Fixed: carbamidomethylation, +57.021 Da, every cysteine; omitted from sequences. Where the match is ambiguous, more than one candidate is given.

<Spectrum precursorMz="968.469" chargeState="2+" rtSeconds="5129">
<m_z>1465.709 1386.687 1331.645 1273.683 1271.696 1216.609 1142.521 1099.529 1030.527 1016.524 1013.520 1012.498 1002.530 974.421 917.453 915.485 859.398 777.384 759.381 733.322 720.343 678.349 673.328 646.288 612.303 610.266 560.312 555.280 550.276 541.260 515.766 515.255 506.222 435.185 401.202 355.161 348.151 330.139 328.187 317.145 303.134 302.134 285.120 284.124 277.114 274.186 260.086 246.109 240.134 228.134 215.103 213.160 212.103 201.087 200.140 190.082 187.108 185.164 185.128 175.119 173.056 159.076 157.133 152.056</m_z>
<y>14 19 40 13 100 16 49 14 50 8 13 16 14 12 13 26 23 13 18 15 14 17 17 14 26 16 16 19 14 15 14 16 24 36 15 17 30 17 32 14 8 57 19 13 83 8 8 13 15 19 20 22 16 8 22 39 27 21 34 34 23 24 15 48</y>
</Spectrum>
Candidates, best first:
1) IALSSTM[Oxidation]GPGVSVDVASASGN (prob. 50%)
2) IAISSTM[Oxidation]GPGVSVDVASASGN (prob. 50%)
The I/L forms fit the peaks equally well.
Measured neutral mass: 1934.923 Da
Peak identities under the best match: 157.13 a2+ | 173.06 y2-NH3+ | 185.13 b2+ | 190.08 y2+ | 212.10 int. GPG | 246.11 int. SAS | 260.09 y3-NH3+ | 277.11 y3+ | 284.12 int. SVD-H2O | 302.13 int. SVD | 317.15 int. ASAS | 330.14 y4-H2O+ | 348.15 y4+ | 401.20 int. VSVD | 435.19 y5+ | 506.22 y6+ | 555.28 int. PGVSVD | 759.38 b8-H2O+ | 777.38 b8+ | 1002.53 a11+ | 1012.50 b11-H2O+ | 1030.53 b11+ | 1099.53 b12-H2O+ | 1142.52 y13-NH3+ | 1216.61 b13+ | 1331.65 b14+

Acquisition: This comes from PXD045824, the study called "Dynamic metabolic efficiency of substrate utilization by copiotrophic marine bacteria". Species in the dataset: Alteromonas macleodii and Ruegeria pomeroyi DSS-3. The proteins underwent trypsin digestion. These spectra were measured on Orbitrap Fusion.